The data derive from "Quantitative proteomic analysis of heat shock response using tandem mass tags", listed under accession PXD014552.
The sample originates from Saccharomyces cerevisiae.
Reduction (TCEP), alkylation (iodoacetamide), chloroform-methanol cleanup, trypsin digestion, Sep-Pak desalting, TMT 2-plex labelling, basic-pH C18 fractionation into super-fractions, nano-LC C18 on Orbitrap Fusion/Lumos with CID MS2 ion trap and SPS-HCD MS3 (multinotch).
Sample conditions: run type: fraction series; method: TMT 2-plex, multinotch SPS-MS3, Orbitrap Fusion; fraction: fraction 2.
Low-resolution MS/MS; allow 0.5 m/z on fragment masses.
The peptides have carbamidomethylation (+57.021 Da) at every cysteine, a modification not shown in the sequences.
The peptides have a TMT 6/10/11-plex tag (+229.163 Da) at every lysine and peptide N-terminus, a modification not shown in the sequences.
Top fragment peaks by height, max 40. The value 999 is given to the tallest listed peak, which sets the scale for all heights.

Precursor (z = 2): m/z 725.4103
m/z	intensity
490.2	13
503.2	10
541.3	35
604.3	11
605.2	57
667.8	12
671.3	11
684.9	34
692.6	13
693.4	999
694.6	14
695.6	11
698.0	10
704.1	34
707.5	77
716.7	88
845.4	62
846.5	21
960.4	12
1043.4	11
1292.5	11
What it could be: no peptide assigned